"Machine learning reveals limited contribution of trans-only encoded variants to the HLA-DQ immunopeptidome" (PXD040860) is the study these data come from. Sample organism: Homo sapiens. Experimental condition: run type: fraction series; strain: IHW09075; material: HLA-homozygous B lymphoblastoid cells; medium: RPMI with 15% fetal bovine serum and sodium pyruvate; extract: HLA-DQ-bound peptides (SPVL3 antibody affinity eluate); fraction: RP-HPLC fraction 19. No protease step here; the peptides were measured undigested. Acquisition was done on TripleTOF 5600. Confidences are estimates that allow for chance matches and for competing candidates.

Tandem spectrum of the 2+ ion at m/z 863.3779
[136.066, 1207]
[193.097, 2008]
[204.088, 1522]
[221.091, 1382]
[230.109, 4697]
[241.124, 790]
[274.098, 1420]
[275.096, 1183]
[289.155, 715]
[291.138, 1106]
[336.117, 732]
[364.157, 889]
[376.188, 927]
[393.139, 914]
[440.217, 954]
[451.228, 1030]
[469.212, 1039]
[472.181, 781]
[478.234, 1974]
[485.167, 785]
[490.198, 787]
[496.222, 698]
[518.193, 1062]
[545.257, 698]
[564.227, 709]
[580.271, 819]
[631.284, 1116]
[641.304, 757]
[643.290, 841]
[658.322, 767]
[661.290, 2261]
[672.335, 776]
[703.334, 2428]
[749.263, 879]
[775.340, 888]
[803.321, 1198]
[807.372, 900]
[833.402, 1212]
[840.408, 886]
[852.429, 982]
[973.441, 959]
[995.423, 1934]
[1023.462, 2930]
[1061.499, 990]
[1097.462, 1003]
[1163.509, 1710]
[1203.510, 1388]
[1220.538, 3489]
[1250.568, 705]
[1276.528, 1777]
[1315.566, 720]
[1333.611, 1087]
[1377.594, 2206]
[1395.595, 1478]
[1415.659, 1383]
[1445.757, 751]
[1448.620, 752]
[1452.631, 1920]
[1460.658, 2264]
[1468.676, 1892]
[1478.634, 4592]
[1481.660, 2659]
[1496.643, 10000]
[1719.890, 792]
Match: GYGDLGCYGHPSSTTPN
Reliability: secure, 99%
Chemical formula: C73H104N20O27S
Share of listed intensity explained: 46%
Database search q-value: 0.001
Organism: Homo sapiens
Order not fixed by the main ion series: G1-Y2, C7-G9, P11-T14, P16-N17
Assignments: a2 (193.097), b2 (221.091), y2 (230.109), b4 (393.139), y9-H2O²⁺ (440.217), b6-H2O (545.257), y13-H2O²⁺ (658.322), y7 (703.334), y8 (840.408), y11 (1163.509), y12-NH3 (1203.510), y12 (1220.538), b13-H2O (1276.528), y13-H2O (1315.566), y13 (1333.611), b14-H2O (1377.594), b14 (1395.595), y14 (1448.620), b15-H2O (1478.634), b15 (1496.643)